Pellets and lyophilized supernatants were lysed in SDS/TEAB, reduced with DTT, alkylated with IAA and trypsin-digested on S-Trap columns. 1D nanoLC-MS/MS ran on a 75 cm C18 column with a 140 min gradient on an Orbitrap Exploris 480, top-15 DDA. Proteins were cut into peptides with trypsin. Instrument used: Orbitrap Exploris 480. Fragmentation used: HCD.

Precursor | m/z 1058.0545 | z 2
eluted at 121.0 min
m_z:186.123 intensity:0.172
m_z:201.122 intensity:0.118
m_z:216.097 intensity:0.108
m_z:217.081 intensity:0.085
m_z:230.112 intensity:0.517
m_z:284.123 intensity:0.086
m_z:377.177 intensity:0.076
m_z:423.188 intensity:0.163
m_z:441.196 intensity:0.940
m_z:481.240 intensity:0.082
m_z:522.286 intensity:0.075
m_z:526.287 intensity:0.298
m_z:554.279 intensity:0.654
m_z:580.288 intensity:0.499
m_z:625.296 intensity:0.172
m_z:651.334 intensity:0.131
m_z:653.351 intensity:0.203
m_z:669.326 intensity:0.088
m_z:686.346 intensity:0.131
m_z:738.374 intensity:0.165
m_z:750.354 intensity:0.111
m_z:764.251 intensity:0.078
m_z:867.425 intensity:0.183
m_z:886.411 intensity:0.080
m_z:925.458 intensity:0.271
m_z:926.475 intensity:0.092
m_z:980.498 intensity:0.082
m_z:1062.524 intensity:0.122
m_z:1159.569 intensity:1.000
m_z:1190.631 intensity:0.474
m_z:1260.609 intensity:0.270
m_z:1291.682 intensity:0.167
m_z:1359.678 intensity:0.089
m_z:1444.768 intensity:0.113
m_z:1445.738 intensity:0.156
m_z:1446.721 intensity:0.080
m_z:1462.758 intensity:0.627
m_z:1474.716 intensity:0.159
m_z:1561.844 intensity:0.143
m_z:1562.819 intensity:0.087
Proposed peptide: [-17.0265]-QLTDLVGNTPLLELSNYNK (very strong, 99%)
Monoisotopic mass: 2114.0895 Da | Matched intensity: 55% | Bonds covered: 9 of 18 | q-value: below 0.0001 | From protein: Cysteine synthase (cysK, A0A6N2WS51) | Order not shown by the fragments: Q1-D4, G7-N8, P10-L11, S15-K19
Peak identities:
mz,ion
201.12,int. LS
216.10,int. NT
217.08,int. TD
423.19,b(4)-H2O
441.20,b(4)
526.29,a(5)
554.28,b(5)
625.30,y(5)
653.35,b(6)
738.37,y(6)
867.43,y(7)
925.46,b(9)
980.50,y(8)
1190.63,y(10)
1291.68,y(11)
1445.74,y(13)-NH3
1462.76,y(13)
1561.84,y(14)
Apparently also in the isolation window: QATSAQVEANASQNVSIDVTPPANVEAGNYK (3+), giving y(4) 481.24, b(7) 686.35, y(11) 1159.57, y(12) 1260.61, y(13) 1359.68, y(14) 1474.72